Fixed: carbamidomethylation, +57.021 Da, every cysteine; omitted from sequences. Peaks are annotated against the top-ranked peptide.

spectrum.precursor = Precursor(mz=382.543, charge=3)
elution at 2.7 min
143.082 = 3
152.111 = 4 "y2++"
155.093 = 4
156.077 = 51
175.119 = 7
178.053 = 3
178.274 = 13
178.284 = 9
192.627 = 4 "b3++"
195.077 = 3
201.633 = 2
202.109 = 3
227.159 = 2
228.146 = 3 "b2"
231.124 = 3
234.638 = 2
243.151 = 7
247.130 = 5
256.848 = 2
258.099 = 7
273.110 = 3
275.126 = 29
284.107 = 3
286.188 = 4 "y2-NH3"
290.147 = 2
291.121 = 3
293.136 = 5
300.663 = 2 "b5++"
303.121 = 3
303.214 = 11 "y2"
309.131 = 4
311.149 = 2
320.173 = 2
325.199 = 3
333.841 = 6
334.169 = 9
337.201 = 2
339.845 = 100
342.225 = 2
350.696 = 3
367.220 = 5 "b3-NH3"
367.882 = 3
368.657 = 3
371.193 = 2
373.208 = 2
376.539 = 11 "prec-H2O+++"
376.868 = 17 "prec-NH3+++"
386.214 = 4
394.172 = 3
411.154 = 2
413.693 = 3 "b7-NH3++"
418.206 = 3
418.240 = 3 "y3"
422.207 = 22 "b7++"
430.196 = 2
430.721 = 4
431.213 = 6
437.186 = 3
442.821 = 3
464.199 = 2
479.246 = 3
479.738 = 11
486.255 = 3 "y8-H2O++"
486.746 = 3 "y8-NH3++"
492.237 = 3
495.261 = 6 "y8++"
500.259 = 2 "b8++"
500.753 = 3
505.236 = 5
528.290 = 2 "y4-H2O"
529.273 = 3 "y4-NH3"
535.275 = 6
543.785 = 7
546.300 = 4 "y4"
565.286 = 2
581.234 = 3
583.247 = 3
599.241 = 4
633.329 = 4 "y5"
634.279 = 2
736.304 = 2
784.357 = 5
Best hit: RARESQDRK [0.99]
Modifications: none
Chemical formula: C44H80N20O16
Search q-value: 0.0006
Residues the ladder does not order: none

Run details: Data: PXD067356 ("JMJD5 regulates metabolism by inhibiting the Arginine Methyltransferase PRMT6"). Species listed for the study: Homo sapiens and Mus musculus. Experimental condition: genotype: JMJD5 wild type. Peptides were generated by digestion with trypsin. Spectra were acquired by HCD fragmentation; the instrument was Orbitrap Fusion Lumos.